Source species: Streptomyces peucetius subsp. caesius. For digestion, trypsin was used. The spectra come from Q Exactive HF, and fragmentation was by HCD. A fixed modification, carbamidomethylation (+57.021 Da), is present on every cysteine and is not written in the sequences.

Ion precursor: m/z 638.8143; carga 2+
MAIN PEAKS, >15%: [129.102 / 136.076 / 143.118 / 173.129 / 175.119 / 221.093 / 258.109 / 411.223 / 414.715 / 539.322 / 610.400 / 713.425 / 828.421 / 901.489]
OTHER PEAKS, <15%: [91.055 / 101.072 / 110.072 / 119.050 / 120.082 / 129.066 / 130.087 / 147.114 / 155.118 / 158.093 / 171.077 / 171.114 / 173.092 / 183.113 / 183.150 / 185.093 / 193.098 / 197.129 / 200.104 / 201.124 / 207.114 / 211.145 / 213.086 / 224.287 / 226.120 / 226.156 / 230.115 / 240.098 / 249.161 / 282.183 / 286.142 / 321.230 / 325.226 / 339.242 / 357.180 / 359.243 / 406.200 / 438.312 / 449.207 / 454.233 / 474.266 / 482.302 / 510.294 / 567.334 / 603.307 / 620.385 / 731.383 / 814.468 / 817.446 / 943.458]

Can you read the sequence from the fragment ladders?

For the precursor at m/z 638.8143 in charge state 2+, the neutral mass is 1275.614 Da.

y series, C-terminal residue first, counted from water plus a proton (19.018):
y1 175.119: +156.101 = R
y3 359.243: +184.124 = a gap that may be A + L/I (this step gives no order)
y4 474.266: +115.023 = D
y5 603.307: +129.041 = E
y6 731.383: +128.076 = Q
y7 828.421: +97.038 = P
y8 943.458: +115.037 = D
Delta mass, final y ion to intact peptide (MH+): 333.16 = a gap that may be F + W (this step gives no order)

b series | from N-terminus | start H+ (1.007):
b2 221.093: +220.086 = a gap that may be G + Y (this step gives no order)
b4 449.207: +228.114 = a gap that may be D + L/I, or E + V (this step gives no order)

b 221.093 plus y 943.458 differs from the neutral mass plus two protons by 113.08 = L/I

Sequence with mass gaps: [220.086 Da]LDPQED[184.124 Da]R. L = Leu or Ile.

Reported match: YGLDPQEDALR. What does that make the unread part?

220.086 Da is YG, whose residues add up to 220.085.
184.124 Da is AL, whose residues add up to 184.121.
Its calculated mass is 1275.610 Da, and the precursor gives 1275.614.

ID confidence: confident, 99%
Peak annotations: y1 at 175.119 | y3 at 359.243 | y4 at 474.266 | y5 at 603.307 | y6 at 731.383 | y7 at 828.421 | y7^2 at 414.715 | y8 at 943.458 | b2 at 221.093 | b4 at 449.207 | y1-NH3 at 158.093 | y6-H2O^2 at 357.180 | y7-NH3^2 at 406.200 | a2 at 193.098 | int. GL-CO at 143.118 | int. GL at 171.114 | int. DP-CO at 185.093 | int. DP at 213.086 | int. PQ at 226.120 | int. QE-CO at 230.115 | int. QE-H2O at 240.098 | int. QE at 258.109 | int. GLD at 286.142 | int. LDPQ at 454.233 | imm Q at 101.072 | imm Y at 136.076